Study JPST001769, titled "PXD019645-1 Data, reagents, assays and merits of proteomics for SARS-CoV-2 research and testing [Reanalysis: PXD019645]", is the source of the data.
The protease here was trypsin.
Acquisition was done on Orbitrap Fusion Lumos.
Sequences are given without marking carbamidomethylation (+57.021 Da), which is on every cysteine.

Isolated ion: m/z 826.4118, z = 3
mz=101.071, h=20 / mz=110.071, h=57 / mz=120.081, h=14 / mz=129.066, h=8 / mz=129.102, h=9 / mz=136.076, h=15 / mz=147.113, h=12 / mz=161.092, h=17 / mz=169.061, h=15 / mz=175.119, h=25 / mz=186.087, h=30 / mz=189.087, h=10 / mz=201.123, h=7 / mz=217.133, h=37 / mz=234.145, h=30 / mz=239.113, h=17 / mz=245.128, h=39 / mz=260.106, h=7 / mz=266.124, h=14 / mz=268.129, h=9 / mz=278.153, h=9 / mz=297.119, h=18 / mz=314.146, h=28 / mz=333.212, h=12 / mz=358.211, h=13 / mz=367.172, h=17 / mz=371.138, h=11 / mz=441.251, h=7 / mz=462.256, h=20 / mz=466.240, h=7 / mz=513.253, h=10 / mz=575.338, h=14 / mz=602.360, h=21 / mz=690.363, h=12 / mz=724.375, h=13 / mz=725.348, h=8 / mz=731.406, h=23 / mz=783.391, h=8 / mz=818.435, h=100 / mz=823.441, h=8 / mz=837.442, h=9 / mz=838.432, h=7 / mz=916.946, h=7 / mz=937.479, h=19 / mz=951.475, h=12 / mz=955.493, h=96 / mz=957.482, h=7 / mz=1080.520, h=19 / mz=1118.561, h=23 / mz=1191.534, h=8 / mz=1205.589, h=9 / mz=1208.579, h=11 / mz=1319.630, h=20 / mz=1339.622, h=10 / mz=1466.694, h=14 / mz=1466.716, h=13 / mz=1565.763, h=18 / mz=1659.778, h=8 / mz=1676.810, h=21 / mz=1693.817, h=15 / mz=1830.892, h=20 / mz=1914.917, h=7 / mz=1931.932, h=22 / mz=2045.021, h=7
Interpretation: TSPFLTHQVFNSYHSETNIVR
How sure: 0.99
Monoisotopic mass: 2476.2135 Da
Mass error: +0.0 ppm
Ion assignments:
| m/z | ion |
|---|---|
| 175.119 | y1 |
| 602.360 | y5 |
| 731.406 | y6 |
| 818.435 | y7 |
| 955.493 | y8 |
| 1118.561 | y9 |
| 1205.589 | y10 |
| 1319.630 | y11 |
| 1466.694 | y12 |
| 1565.763 | y13 |
| 783.391 | y13²⁺ |
| 1693.817 | y14 |
| 1830.892 | y15 |
| 1931.932 | y16 |
| 2045.021 | y17 |
| 189.087 | b2 |
| 1659.778 | b14 |
| 937.479 | y8-H2O |
| 725.348 | y12-NH3²⁺ |
| 1676.810 | y14-NH3 |
| 1914.917 | y16-NH3 |
| 957.482 | y16-H2O²⁺ |
| 268.129 | b3-H2O |
| 161.092 | a2 |
| 217.133 | int PF-CO |
| 239.113 | int TH |
| 245.128 | int PF |
| 266.124 | int HQ |
| 358.211 | int PFL |
| 367.172 | int THQ |
| 466.240 | int THQV |
| 724.375 | int PFLTHQ |
| 101.071 | immonium Q |
| 110.071 | immonium H |
| 120.081 | immonium F |
| 136.076 | immonium Y |